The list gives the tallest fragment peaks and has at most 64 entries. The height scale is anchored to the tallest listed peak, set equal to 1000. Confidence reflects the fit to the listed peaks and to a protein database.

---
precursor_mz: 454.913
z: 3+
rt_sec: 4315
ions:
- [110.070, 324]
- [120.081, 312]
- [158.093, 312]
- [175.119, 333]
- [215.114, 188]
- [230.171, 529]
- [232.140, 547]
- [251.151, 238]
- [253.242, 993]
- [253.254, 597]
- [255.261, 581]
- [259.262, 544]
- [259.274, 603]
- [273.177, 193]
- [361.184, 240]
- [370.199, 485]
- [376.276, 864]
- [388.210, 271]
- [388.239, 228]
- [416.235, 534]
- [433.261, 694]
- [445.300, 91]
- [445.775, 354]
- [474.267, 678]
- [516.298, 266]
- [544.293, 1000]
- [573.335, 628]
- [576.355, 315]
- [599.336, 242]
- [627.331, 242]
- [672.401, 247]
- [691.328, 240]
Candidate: (tmt)-GEQM(ox)VVIEGR (0.99)
PTMs: a TMT 6/10/11-plex tag on the N-terminus and oxidation on M4
Calculated mass: 1361.7176 Da
Explained intensity: 45%
Bonds covered: 8 of 9
Residues whose order the peaks leave open: G1-E2
Assigned peaks: 158.093 [y1-17], 175.119 [y1], 215.114 [y2-17], 230.171 [tag ion], 232.140 [y2], 361.184 [y3], 388.239 [a2], 416.235 [b2], 474.267 [y4], 516.298 [a3], 544.293 [b3], 573.335 [y5], 627.331 [b4-64], 672.401 [y6], 691.328 [b4]

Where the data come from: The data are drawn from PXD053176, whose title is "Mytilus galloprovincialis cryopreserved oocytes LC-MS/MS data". Sample origin: Mytilus galloprovincialis. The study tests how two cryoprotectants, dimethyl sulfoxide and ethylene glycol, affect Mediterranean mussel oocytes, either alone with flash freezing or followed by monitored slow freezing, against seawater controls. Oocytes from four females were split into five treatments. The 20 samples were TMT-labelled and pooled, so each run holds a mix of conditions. Conditions of this sample: material: oocytes; multiplexed conditions: seawater control, DMSO 1.5 M, ethylene glycol 1.5 M, each cryoprotectant with flash freezing or monitored slow freezing; fraction: 2. Cleavage enzyme: trypsin. The mass spectrometer was LTQ Orbitrap Elite.